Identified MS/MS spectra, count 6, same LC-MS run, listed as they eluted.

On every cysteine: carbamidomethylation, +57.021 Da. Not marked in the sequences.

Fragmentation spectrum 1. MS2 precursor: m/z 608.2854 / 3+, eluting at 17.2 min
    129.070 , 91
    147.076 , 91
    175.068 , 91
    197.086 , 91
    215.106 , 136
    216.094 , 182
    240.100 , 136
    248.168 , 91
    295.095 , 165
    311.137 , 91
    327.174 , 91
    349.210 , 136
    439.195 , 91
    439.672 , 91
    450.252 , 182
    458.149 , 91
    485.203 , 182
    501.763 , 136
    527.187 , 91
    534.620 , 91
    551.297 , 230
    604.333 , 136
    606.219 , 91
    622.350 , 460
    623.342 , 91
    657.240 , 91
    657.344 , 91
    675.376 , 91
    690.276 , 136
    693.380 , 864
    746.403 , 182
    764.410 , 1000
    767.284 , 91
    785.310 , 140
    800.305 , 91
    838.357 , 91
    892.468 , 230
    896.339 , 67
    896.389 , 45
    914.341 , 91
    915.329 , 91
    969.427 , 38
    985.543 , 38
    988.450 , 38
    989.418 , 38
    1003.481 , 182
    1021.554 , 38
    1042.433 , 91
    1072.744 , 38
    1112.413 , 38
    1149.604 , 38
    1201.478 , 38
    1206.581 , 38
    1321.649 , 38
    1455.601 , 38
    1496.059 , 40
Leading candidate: (ac)-ATNSSNGEQQAAATTTTK
Confidence in the match: secure
PTMs: acetylation on the N-terminus
Calculated monoisotopic mass: 1821.8341 Da
Explained intensity: 64%
Fragment ions: 764.410 y8, 693.380 y7, 622.350 y6, 551.297 y5, 892.468 y9, 450.252 y4, 485.203 b5-H2O, 746.403 y8-H2O, 1003.481 y10-NH3, 785.310 b8-H2O, 215.106 b2, 349.210 y3, 501.763 y10-H2O 2+, 604.333 y6-H2O, 147.076 internal SS-CO, 175.068 internal SS, 311.137 b3-H2O, 657.240 b7-NH3, 675.376 y7-H2O, 914.341 b9-NH3, 1201.478 b12, 1206.581 y12

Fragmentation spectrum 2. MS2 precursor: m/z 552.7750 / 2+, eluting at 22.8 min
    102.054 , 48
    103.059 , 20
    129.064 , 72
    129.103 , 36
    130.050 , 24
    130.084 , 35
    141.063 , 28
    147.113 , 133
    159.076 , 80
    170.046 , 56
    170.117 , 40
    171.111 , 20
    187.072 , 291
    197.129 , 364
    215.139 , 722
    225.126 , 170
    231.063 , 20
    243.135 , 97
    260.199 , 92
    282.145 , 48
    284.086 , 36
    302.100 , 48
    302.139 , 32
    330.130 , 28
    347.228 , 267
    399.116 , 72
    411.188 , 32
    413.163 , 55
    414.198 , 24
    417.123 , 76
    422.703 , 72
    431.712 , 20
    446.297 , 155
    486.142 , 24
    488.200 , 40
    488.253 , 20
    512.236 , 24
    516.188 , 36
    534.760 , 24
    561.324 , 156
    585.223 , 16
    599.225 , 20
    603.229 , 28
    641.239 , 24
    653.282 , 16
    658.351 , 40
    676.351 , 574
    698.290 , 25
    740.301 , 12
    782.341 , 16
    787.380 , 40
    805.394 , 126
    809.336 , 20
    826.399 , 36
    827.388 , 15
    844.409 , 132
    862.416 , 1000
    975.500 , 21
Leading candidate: EIGEDDVSLK
Confidence in the match: secure
PTMs: none
Calculated monoisotopic mass: 1103.5346 Da
Explained intensity: 80%
Fragment ions: 862.416 y8, 215.139 a2, 676.351 y6, 187.072 internal GE, 347.228 y3, 225.126 b2-H2O, 561.324 y5, 446.297 y4, 147.113 y1, 844.409 y8-H2O, 805.394 y7, 243.135 b2, 260.199 y2, 159.076 internal GE-CO, 417.123 internal GEDD, 422.703 y8-H2O 2+, 302.100 internal GED, 102.054 a1, 282.145 b3-H2O, 787.380 y7-H2O, 129.103 y1-H2O, 284.086 internal GED-H2O, 130.084 y1-NH3, 411.188 b4-H2O, 330.130 internal DDV, 641.239 b6-H2O, 975.500 y9, 171.111 internal IG, 231.063 internal DD, 431.712 y8 2+, 488.253 y9 2+

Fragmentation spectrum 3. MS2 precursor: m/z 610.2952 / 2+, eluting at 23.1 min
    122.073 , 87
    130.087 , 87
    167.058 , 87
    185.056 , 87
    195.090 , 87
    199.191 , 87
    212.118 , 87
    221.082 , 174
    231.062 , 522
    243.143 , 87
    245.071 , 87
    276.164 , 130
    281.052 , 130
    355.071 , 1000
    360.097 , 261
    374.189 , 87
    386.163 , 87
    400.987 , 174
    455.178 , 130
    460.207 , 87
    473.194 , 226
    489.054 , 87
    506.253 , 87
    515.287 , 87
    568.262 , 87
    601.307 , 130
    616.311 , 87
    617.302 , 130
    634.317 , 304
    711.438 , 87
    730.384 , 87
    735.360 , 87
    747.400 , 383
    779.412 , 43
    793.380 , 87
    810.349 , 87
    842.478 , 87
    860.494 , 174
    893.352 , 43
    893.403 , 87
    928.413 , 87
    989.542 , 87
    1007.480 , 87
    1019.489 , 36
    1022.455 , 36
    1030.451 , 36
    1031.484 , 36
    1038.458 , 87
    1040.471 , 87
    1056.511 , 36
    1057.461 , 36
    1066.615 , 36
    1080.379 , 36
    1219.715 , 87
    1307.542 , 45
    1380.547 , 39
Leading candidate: DDELLQTETR
Confidence in the match: secure
PTMs: none
Calculated monoisotopic mass: 1218.5728 Da
Explained intensity: 39%
Fragment ions: 231.062 b2, 747.400 y6, 634.317 y5, 360.097 b3, 473.194 b4, 860.494 y7, 276.164 y2, 455.178 b4-H2O, 460.207 internal QTET, 506.253 y4, 568.262 b5-H2O, 616.311 y5-H2O, 730.384 y6-NH3, 842.478 y7-H2O, 989.542 y8

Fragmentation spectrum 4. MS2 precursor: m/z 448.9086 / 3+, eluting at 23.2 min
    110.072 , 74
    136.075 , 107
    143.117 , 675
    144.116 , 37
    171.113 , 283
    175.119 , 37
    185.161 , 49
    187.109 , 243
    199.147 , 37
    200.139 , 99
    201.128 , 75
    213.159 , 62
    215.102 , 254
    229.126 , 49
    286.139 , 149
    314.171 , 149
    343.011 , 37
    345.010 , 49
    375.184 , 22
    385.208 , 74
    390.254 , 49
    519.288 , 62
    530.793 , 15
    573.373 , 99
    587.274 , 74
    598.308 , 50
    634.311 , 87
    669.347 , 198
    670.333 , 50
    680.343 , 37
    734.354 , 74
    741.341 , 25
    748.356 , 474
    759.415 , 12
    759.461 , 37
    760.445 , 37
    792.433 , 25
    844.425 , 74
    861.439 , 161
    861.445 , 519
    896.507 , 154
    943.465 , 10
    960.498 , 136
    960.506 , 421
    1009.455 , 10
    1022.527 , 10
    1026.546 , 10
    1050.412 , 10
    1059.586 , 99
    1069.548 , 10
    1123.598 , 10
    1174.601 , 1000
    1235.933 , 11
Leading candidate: GIDVVLNDESKR
Confidence in the match: secure
PTMs: none
Calculated monoisotopic mass: 1343.7045 Da
Explained intensity: 71%
Fragment ions: 1174.601 y10, 143.117 a2, 861.445 y7, 748.356 y6, 960.506 y8, 171.113 b2, 215.102 internal DV, 187.109 internal DV-CO, 286.139 b3, 314.171 internal DVV, 1059.586 y9, 634.311 y5, 385.208 b4, 844.425 y7-NH3, 519.288 y4, 213.159 internal VL, 390.254 y3, 175.119 y1

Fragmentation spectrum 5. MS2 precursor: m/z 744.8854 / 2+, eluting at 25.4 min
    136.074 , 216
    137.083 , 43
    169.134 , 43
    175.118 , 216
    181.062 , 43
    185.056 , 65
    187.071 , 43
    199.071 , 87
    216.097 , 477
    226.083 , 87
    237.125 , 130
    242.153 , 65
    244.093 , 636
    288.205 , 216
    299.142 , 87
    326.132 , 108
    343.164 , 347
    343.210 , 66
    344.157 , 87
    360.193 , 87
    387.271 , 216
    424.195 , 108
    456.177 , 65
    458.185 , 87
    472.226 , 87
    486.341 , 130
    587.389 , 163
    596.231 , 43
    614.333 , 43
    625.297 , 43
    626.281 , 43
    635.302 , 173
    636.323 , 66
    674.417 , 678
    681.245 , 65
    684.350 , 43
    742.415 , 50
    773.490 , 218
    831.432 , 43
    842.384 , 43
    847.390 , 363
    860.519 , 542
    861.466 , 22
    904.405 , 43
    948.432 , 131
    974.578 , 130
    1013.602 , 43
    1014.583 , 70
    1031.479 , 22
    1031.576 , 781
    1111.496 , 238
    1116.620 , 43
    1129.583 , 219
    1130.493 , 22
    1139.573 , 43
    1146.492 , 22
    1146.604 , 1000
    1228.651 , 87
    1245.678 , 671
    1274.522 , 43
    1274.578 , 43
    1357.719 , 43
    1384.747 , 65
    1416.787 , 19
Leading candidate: NEVDGNSVSTVVLR
Confidence in the match: secure
PTMs: none
Calculated monoisotopic mass: 1487.7580 Da
Explained intensity: 69%
Fragment ions: 1146.604 y11, 1031.576 y10, 674.417 y6, 1245.678 y12, 244.093 b2, 860.519 y8, 216.097 a2, 343.164 b3, 1129.583 y11-NH3, 773.490 y7, 175.118 y1, 288.205 y2, 387.271 y3, 587.389 y5, 486.341 y4, 974.578 y9, 326.132 b3-NH3, 226.083 b2-H2O, 458.185 b4, 1228.651 y12-NH3, 614.333 y12-H2O 2+, 1357.719 y13-NH3

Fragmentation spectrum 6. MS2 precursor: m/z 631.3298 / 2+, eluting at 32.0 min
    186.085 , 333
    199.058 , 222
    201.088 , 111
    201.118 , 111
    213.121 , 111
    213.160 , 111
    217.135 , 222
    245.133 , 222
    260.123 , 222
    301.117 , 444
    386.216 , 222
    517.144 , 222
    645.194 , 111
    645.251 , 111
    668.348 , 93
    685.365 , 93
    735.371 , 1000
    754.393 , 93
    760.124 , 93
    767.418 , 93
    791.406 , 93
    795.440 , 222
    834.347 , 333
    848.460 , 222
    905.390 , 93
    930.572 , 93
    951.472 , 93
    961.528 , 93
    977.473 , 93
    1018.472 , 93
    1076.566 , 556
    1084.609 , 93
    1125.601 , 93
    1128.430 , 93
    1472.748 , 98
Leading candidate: GQDLLWSISSR
Confidence in the match: probable
PTMs: none
Calculated monoisotopic mass: 1260.6463 Da
Explained intensity: 40%
Fragment ions: 735.371 y6, 1076.566 y9, 301.117 b3, 186.085 b2, 848.460 y7, 961.528 y8

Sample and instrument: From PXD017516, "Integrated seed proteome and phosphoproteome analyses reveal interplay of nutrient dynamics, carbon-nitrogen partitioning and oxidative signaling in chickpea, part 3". This one is from Cicer arietinum. Digestion: trypsin. Measurements were performed with TripleTOF 6600 as the instrument.